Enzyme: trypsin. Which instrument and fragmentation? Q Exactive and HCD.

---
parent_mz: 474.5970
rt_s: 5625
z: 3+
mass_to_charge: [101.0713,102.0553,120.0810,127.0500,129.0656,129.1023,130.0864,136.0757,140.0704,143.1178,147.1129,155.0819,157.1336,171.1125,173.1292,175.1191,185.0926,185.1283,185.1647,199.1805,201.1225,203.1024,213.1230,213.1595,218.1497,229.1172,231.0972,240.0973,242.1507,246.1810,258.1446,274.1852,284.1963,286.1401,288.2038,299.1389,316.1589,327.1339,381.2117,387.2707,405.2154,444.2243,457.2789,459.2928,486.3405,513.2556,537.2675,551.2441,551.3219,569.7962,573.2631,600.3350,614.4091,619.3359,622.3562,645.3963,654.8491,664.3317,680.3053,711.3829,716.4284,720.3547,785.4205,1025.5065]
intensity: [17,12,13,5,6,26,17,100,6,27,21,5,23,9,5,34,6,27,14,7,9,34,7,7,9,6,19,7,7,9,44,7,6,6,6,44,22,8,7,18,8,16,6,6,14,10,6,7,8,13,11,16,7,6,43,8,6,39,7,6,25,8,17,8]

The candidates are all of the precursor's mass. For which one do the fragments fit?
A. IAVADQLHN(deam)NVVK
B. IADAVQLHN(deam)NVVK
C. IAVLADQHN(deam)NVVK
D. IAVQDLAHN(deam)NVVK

Option C. A count of matched b and y ions gives 10 for A, 8 for B, 12 for C and 10 for D.

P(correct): 0.90
Alternatives: IAVLADQHNN(deam)VVK - 0.05
Labelled peaks (first sequence): 101.0713: Imm-Q, 129.1023: y1-H2O, 130.0864: y1-NH3, 147.1129: y1, 157.1336: a2, 173.1292: y3 2+, 185.1283: b2, 246.1810: y2, 284.1963: b3, 459.2928: y4, 513.2556: y9 2+, 569.7962: y10 2+, 619.3359: y11 2+, 654.8491: y12 2+, 711.3829: y6, 1025.5065: y9